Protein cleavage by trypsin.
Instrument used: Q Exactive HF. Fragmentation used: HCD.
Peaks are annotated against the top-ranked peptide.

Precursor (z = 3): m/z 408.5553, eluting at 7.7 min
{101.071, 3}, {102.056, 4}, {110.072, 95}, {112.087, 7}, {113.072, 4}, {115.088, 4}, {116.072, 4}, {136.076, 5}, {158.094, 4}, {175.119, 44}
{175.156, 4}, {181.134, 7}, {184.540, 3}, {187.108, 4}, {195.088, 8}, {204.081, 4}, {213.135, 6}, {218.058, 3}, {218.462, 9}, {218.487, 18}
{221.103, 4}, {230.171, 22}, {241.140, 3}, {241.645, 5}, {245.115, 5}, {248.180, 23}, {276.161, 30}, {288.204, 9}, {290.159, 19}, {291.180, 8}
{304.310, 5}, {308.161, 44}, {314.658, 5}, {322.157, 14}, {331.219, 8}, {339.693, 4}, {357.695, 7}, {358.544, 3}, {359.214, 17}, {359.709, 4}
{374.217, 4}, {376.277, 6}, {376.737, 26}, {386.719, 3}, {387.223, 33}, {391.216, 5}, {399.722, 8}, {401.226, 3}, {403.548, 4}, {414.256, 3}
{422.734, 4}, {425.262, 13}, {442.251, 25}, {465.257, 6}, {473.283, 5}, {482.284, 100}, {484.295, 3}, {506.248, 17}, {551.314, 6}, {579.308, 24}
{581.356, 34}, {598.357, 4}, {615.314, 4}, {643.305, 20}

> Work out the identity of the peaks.
y(1) +R: 175.119
y(2) +L: 288.204
y(3) +H: 425.262
y(3)++: 213.135
y(4) +G: 482.284
y(4)++: 241.645
y(5) +V: 581.356
y(5)++: 291.180
y(6)++ +H: 359.709
b(1) +[+229.1629]-E: 359.214
b(2) +M[+15.9949]: 506.248
b(3) +H: 643.305
b(3)++: 322.157
y(1)-NH3: 158.094
y(4)-NH3: 465.257
b(2)-CH4SO: 442.251
b(3)-CH4SO: 579.308
a(1): 331.219
a(3): 615.314
p-CH4SO+++: 387.223
internal-GH: 195.088
imm E: 102.056
imm H: 110.072
imm R-NH3: 112.087
whole tag: 230.171

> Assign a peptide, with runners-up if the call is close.
1) [+229.1629]-EM[+15.9949]HVGHLR (high, 99%)